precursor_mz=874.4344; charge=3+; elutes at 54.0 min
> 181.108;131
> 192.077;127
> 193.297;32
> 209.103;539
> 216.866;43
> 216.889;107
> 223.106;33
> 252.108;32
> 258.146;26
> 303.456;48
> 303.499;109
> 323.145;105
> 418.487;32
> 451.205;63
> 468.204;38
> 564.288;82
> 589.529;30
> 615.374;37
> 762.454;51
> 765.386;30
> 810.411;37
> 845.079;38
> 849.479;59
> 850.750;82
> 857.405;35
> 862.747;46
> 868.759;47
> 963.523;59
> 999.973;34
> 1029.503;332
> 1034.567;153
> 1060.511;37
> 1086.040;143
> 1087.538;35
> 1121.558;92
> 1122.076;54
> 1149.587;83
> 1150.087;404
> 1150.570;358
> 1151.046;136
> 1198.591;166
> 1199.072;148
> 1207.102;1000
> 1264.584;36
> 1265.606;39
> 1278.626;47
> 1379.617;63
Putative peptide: AHNGALPRPWNEEDANSFLEVVR, secure, 99%
Mods: none
Theoretical neutral mass: 2620.2782 Da
Precursor mass error: +1.2 ppm
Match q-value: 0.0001
Protein match: E1 ubiquitin-activating enzyme (Uba1, Q8T0L3)
Residues: 487-509
Protein's organism: Drosophila melanogaster
Neutral mass: 2620.281 Da
Fragment ions:
mz,ion
1207.10,y(21)++
209.10,b(2)
1150.09,y(20)++
1029.50,y(17)++
1198.59,y(21)-NH3++
1034.57,y(9)
1086.04,y(18)++
181.11,a(2)
323.15,b(3)
1121.56,y(19)++
1149.59,y(10)
850.75,y(22)+++
564.29,b(6)
451.21,b(5)
849.48,y(7)
963.52,y(8)
762.45,y(6)
1278.63,y(11)
868.76,precursor-NH3+++
615.37,y(5)
1060.51,b(19)++
252.11,internal HN

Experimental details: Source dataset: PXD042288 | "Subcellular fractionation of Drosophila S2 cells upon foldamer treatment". The sample was obtained from Drosophila melanogaster. Sample conditions: material: cultured cells; medium: Schneider's Drosophila medium; time: 48 h. Cleavage enzyme: trypsin. Mass spectrometer: Q Exactive HF. Fragmentation method: HCD.